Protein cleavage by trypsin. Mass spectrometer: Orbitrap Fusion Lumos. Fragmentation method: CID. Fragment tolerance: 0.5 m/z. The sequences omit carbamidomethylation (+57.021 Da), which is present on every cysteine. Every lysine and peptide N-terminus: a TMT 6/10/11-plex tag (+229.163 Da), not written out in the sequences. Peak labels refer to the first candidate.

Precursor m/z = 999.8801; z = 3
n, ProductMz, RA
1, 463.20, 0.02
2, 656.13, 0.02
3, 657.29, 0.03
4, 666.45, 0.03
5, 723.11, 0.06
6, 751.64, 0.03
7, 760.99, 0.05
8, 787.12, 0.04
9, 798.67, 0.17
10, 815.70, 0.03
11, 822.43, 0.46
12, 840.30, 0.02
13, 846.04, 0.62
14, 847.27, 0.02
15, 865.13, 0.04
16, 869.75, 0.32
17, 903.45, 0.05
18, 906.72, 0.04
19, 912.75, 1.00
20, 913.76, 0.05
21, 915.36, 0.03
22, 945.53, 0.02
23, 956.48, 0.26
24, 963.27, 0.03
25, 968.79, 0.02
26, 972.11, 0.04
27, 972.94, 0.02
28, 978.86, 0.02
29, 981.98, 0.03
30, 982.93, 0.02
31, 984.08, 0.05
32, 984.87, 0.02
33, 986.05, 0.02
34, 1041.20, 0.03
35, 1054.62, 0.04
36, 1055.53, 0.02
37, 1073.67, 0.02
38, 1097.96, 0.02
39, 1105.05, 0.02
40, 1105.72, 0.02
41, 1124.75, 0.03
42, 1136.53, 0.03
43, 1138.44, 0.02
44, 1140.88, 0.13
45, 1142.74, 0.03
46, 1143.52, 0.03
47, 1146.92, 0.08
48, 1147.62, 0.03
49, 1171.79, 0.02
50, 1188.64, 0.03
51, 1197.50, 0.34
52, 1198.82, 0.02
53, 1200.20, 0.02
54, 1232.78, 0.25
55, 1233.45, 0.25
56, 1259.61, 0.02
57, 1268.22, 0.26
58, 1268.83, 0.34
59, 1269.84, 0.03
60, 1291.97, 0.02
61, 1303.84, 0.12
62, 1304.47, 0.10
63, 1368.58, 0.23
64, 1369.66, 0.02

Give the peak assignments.
463.20 y4, 815.70 b12++, 865.13 b13++, 972.11 b15++, 1140.88 b18++, 1197.50 b19++, 798.67 b19+++, 822.43 b20+++, 1268.22 b21++, 846.04 b21+++, 1303.84 b22++, 869.75 b22+++, 912.75 b23+++, 956.48 b24+++, 1232.78 b7 or b20++, 1368.58 y13 or b23++

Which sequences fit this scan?
SKDDQVTVIGAGVTLHEALAAAEML
ID confidence: 99%
Other possibilities: -